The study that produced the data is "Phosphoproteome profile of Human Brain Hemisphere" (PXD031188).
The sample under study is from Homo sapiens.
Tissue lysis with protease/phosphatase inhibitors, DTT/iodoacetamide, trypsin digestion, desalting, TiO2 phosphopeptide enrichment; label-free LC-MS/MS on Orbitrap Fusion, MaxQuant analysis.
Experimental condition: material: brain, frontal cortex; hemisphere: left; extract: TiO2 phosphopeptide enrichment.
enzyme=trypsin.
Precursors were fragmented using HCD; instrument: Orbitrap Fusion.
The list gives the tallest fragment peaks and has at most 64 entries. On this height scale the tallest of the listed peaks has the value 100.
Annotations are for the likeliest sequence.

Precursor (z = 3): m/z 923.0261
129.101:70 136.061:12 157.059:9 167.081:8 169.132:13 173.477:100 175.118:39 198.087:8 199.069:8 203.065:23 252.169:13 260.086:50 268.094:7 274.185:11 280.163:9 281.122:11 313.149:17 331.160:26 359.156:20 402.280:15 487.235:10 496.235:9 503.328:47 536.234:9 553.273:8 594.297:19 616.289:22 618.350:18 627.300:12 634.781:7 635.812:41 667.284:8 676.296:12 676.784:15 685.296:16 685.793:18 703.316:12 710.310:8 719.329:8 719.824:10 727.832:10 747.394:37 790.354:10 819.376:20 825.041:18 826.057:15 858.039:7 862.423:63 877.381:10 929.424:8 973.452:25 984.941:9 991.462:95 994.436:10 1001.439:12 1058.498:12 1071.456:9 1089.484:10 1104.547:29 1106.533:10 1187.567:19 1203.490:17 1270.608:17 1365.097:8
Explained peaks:
175.118,y1
274.185,y2
402.280,y3
503.328,y4
252.169,y4^2
618.350,y5
747.394,y6
862.423,y7
991.462,y8
496.235,y8^2
1104.547,y9
203.065,b2
260.086,b3
359.156,b4
616.289,b6
703.316,b7
790.354,b8
973.452,y8-H2O
487.235,y8-H2O^2
594.297,y10-H3PO4^2
685.296,y11-NH3^2
331.160,a4
685.793,y11-NH3^2+i
Peptide: SDGVKESSES[Phospho]T[Phospho]NTT[Phospho]IEDEDTKVR [uncertain, 40%]; SDGVKESSES[Phospho]TNT[Phospho]T[Phospho]IEDEDTKVR [outside chance, 25%]; SDGVKESSEST[Phospho]NT[Phospho]T[Phospho]IEDEDTKVR [outside chance, 10%]; SDGVKESS[Phospho]ES[Phospho]TNTT[Phospho]IEDEDTKVR [outside chance, 5%]
These differ only in where the modification sits.
Neutral mass: 2766.056 Da